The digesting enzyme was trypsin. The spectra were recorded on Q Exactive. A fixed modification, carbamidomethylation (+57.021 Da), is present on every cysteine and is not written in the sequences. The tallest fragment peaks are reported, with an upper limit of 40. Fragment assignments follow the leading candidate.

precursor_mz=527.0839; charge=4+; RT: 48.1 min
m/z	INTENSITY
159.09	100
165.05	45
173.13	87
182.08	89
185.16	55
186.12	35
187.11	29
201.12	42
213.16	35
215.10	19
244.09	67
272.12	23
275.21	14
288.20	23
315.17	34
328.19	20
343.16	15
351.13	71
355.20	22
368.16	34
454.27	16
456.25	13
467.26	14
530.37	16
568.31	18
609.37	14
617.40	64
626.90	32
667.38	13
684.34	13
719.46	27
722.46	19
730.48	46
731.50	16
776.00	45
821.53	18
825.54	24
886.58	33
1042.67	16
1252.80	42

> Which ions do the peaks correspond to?
275.21 (y2 +KK) | 530.37 (y5 +AAL) | 617.40 (y6 +S) | 730.48 (y7 +L) | 886.58 (y9 +GV) | 1042.67 (y11 +GV) | 1252.80 (y13 +PL) | 626.90 (y13(2+)) | 719.46 (y15(2+) +GK) | 776.00 (y16(2+) +L) | 825.54 (y17(2+) +V) | 244.09 (b3 +AGD) | 343.16 (b4 +V) | 456.25 (b5 +L) | 315.17 (a4) | 272.12 (internal-GDV) | 328.19 (internal-DVL)

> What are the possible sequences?
AGDVLVLGKPLGVGVLSAALKK (0.99)

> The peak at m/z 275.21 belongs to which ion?
The ion y2 gives the peak at m/z 275.21; it corresponds to the last 2 residues (KK), charge 1+.